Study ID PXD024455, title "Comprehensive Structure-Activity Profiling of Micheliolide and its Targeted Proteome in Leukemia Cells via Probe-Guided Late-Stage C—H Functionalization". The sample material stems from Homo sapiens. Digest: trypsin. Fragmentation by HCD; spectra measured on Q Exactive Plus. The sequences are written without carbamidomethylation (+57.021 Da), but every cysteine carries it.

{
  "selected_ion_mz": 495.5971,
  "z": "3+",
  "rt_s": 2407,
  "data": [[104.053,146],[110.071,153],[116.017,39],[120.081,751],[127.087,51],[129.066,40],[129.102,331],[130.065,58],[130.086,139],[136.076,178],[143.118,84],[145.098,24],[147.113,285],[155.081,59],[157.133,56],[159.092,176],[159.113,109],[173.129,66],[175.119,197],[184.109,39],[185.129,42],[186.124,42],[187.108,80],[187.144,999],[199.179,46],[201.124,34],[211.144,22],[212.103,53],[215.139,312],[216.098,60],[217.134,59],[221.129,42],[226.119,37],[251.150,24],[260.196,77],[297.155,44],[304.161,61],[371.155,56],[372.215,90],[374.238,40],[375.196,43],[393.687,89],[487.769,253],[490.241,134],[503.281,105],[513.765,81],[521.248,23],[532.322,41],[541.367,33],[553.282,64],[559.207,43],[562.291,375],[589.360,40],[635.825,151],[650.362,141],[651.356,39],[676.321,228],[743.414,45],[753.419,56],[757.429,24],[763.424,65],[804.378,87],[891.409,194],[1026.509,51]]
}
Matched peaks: 147.113 = y1; 260.196 = y2; 503.281 = y4; 753.419 = y6; 1026.509 = y9; 513.765 = y9++; 562.291 = y10++; 375.196 = y10+++; 635.825 = y11++; 215.139 = b2; 129.102 = y1-H2O; 130.086 = y1-NH3; 553.282 = y10-H2O++; 187.144 = a2; 127.087 = internal-PG-CO; 155.081 = internal-PG; 251.150 = internal-HI; 371.155 = internal-PGTD; 110.071 = Imm-H; 120.081 = Imm-F
Suggested sequence: TLFPGTDHIDQLK
P(correct): 0.99
Elemental formula: C67H105N17O21; Mass error: +1.6 ppm; Matched intensity: 55%; Bonds covered: 7 of 12; Protein match: Mitogen-activated protein kinase 14 (MAPK14, Q16539); Protein positions: 221-233; Species: Homo sapiens